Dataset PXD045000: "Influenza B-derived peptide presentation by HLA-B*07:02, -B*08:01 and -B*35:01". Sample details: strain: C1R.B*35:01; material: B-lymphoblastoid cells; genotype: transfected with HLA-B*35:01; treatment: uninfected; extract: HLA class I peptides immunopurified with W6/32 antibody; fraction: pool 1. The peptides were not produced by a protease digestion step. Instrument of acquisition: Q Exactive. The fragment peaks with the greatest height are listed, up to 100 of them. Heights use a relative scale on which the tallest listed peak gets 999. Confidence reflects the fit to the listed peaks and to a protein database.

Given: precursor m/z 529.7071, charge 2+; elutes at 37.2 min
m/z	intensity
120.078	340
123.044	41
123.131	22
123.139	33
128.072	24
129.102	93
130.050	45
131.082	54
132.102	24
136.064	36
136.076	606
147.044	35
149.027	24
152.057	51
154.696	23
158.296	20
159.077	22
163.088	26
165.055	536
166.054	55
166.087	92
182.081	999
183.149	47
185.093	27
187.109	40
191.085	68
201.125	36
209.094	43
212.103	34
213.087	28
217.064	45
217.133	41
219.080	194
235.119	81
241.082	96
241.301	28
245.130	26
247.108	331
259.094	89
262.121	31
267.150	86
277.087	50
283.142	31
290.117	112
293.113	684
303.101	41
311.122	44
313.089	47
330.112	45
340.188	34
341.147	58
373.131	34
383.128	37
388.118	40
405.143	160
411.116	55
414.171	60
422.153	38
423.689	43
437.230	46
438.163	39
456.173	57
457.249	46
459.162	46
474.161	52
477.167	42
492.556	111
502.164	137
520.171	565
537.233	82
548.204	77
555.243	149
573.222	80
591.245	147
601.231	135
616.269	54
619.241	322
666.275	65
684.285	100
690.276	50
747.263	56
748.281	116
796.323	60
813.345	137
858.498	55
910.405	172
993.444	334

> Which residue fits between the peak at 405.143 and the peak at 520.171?
The spacing comes out at 115.028. That corresponds to aspartate (D), residue mass 115.027.

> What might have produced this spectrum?
1. M(+15.99)AADDVEEY (very strong)

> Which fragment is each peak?
y1 +Y (182.081) | y2 +E (311.122) | b2 +M(+15.99)A (219.080) | b3 +A (290.117) | b4 +D (405.143) | b5 +D (520.171) | b6 +V (619.241) | b7 +E (748.281) | y2-H2O (293.113) | y3-H2O (422.153) | b4-CH4SO (341.147) | b5-CH4SO (456.173) | b5-H2O (502.164) | b6-CH4SO (555.243) | b6-H2O (601.231) | b7-CH4SO (684.285) | a2 (191.085) | a3 (262.121) | a6 (591.245) | internal EE-H2O (241.082) | internal EE (259.094) | immonium Y (136.076)

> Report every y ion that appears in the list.
y1 and y2.

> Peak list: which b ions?
b2, b3, b4, b5, b6 and b7.

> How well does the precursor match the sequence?
Referenced to the computed m/z of 529.7028, the error is +8.2 ppm.